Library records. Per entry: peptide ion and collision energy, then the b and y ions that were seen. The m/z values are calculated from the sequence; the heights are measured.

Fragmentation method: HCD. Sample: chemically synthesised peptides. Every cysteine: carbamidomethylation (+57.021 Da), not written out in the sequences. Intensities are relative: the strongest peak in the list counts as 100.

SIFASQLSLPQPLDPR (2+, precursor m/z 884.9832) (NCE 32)
175.119 4.5 (y1)
201.123 8.1 (b2)
272.172 100.0 (y2)
348.192 10.1 (b3)
387.199 1.2 (y3)
419.229 4.3 (b4)
506.261 2.1 (b5)
597.336 6.4 (y5)
634.320 3.3 (b6)
747.404 1.5 (b7)
822.447 34.5 (y7)
935.531 5.6 (y8)
1022.563 16.2 (y9)
1135.647 7.1 (y10)
1263.706 1.6 (y11)
1350.738 4.2 (y12)
1421.775 2.0 (y13)

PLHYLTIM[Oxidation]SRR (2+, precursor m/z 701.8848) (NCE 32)
175.119 100.0 (y1)
211.144 8.8 (b2)
331.220 5.6 (y2)
348.203 61.4 (b3)
418.252 7.7 (y3)
511.266 29.4 (b4)
528.287 4.5 (y8++)
596.816 37.6 (y9++)
624.350 26.7 (b5)
653.358 10.6 (y10++)
678.372 6.5 (y5)
725.398 11.9 (b6)
779.419 9.6 (y6)
838.482 5.1 (b7)
892.503 14.1 (y7)
985.518 5.7 (b8)
1055.567 13.3 (y8)
1228.651 7.6 (b10)

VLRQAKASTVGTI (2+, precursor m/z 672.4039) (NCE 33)
132.102 19.9 (y1)
213.160 21.6 (b2)
233.150 62.9 (y2)
290.171 24.7 (y3)
348.729 9.1 (b6++)
369.261 34.4 (b3)
384.248 19.6 (b7++)
389.239 17.1 (y4)
427.764 16.8 (b8++)
478.288 51.4 (b9++)
497.319 28.1 (b4)
527.822 66.4 (b10++)
556.333 32.4 (b11++)
566.328 12.8 (y11++)
568.357 78.5 (b5)
577.319 7.4 (y6)
606.857 59.0 (b12++)
622.870 7.6 (y12++)
648.356 6.1 (y7)
696.452 100.0 (b6)
767.489 77.1 (b7)
776.451 11.8 (y8)
854.521 47.0 (b8)
955.568 51.0 (b9)
975.547 5.6 (y10)
1054.637 58.2 (b10)
1111.658 37.1 (b11)

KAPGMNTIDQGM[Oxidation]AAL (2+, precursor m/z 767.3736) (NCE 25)
132.102 4.9 (y1)
200.139 34.8 (b2)
203.139 8.9 (y2)
274.176 10.5 (y3)
557.271 31.2 (b11++)
599.297 9.5 (b6)
630.789 69.1 (b12++)
666.308 84.2 (b13++)
700.345 7.0 (b7)
701.826 100.0 (b14++)
721.319 15.9 (y7)
813.429 28.9 (b8)
928.456 19.3 (b9)
1056.514 22.7 (b10)
1113.536 8.8 (b11)
1260.571 11.1 (b12)
1334.608 16.3 (y13)

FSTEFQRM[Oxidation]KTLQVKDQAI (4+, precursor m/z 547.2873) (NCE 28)
132.102 14.9 (y1)
203.139 4.3 (y2)
235.108 15.9 (b2)
538.277 7.5 (b13+++)
574.320 3.7 (y5)
574.650 4.2 (y14+++)
617.665 6.2 (y15+++)
619.317 3.6 (b15+++)
636.806 0.9 (b10++)
651.347 71.2 (y16+++)
662.003 1.7 (b16+++)
673.388 4.5 (y6)
680.358 100.0 (y17+++)
685.682 6.8 (b17+++)
693.348 1.4 (b11++)
757.377 2.5 (b12++)
801.446 3.2 (y7)
806.911 4.0 (b13++)
861.472 2.0 (y14++)
914.531 2.5 (y8)
928.472 1.3 (b15++)
1015.578 1.4 (y9)

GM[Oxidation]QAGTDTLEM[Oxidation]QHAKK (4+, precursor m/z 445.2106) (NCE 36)
147.113 100.0 (y1)
205.064 39.5 (b2)
275.208 36.6 (y2)
333.123 50.8 (b3)
346.245 48.3 (y3)
379.703 14.3 (y6++)
404.160 12.9 (b4)
444.224 69.0 (y7++)
461.181 10.6 (b5)
483.304 33.6 (y4)
500.766 47.1 (y8++)
551.290 9.6 (y9++)
608.803 10.4 (y10++)
611.362 11.2 (y5)
659.327 11.5 (y11++)
758.398 13.7 (y6)
887.440 28.1 (y7)

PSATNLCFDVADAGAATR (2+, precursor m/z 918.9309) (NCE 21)
175.119 22.5 (y1)
256.129 13.9 (b3)
347.204 12.4 (y3)
357.177 31.2 (b4)
471.220 12.6 (b5)
475.262 24.2 (y5)
546.299 38.6 (y6)
584.304 44.1 (b6)
661.326 34.5 (y7)
683.825 16.7 (y13++)
732.363 48.7 (y8)
744.334 22.3 (b7)
826.888 38.2 (y16++)
831.432 25.4 (y9)
946.459 52.5 (y10)
1006.430 28.6 (b9)
1093.527 49.6 (y11)
1105.498 30.1 (b10)
1253.558 100.0 (y12)
1291.562 34.2 (b12)
1366.642 89.2 (y13)
1480.685 22.1 (y14)

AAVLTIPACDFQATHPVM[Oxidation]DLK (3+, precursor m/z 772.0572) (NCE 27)
143.081 2.6 (b2)
147.113 2.2 (y1)
242.150 19.1 (b3)
260.197 7.5 (y2)
355.234 5.4 (b4)
375.224 0.8 (y3)
456.282 8.4 (b5)
522.259 1.6 (y4)
569.366 2.5 (b6)
578.295 0.7 (y10++)
621.328 1.4 (y5)
718.380 8.2 (y6)
789.358 3.7 (y13++)
824.877 3.0 (y14++)
855.439 3.4 (y7)
873.403 100.0 (y15++)
929.945 13.2 (y16++)
956.487 2.4 (y8)
980.469 13.4 (y17++)
1027.524 4.0 (y9)
1027.987 1.1 (b19++)
1037.011 6.0 (y18++)
1155.583 1.4 (y10)
1302.651 2.0 (y11)
1417.678 1.0 (y12)

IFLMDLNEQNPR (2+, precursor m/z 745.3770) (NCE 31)
175.119 5.1 (y1)
261.160 100.0 (b2)
272.172 25.3 (y2)
374.244 23.4 (b3)
386.215 10.9 (y3)
514.273 17.1 (y4)
558.759 0.8 (y9++)
620.311 5.4 (b5)
643.316 16.0 (y5)
757.359 43.3 (y6)
870.443 42.1 (y7)
976.481 0.9 (b8)
985.470 75.2 (y8)
1116.510 78.7 (y9)
1229.594 60.4 (y10)
1376.663 8.3 (y11)

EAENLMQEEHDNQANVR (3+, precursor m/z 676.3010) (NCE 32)
175.119 15.4 (y1)
201.087 17.0 (b2)
274.187 5.7 (y2)
330.130 5.2 (b3)
388.230 10.9 (y3)
444.173 3.1 (b4)
459.267 16.2 (y4)
477.231 26.6 (y8++)
541.752 7.7 (y9++)
557.257 5.0 (b5)
587.326 8.1 (y5)
606.274 20.0 (y10++)
670.303 26.2 (y11++)
701.369 26.5 (y6)
735.823 100.0 (y12++)
792.365 29.9 (y13++)
816.396 31.5 (y7)
849.387 20.6 (y14++)
913.908 13.4 (y15++)
949.427 6.0 (y16++)
953.455 24.3 (y8)
1082.497 16.0 (y9)
1211.540 15.6 (y10)
1339.599 7.5 (y11)
1470.639 2.5 (y12)